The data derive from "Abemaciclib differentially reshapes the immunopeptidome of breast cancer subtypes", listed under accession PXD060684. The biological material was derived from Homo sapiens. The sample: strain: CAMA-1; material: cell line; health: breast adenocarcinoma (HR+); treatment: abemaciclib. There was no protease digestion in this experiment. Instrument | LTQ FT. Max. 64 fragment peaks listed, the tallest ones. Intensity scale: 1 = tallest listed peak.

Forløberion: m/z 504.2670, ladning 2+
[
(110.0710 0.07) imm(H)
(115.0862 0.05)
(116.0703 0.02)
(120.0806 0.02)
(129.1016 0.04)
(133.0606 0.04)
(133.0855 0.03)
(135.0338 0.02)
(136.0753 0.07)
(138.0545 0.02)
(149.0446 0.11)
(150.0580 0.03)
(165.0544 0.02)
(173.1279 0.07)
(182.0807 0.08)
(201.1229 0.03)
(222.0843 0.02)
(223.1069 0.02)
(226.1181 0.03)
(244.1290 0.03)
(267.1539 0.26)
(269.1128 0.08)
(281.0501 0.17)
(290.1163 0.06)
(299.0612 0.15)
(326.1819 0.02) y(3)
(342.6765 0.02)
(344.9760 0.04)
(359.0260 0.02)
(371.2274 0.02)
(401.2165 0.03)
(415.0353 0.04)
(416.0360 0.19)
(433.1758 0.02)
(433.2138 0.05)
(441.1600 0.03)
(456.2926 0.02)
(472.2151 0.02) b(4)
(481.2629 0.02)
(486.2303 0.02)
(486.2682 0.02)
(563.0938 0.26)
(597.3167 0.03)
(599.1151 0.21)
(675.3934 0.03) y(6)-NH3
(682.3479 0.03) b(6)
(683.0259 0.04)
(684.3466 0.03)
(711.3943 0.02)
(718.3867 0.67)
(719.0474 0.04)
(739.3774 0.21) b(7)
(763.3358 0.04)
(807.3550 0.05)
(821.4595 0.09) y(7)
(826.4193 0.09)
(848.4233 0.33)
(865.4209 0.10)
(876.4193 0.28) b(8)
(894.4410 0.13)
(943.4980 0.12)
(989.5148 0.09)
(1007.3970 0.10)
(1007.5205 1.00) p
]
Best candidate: GEERPIGHL (0.90)
Molecular formula: C43H70N14O14; Calculated monoisotopic mass: 1006.5196 Da; Error: -0.1 ppm; Matched intensity: 28%; Bonds covered: 5 of 8; Protein match: Chondroitin sulfate synthase 2 (CHPF, Q8IZ52); Measured neutral mass: 1006.519 Da
Likely co-fragmented peptide: AAM[Oxidation]PRPVSY, charge 2, m/z 504.25; its peaks: y(1) 182.0807, y(2) 269.1128, b(3) 290.1163, y(6) 718.3867, b(8) 826.4193, y(7) 865.4209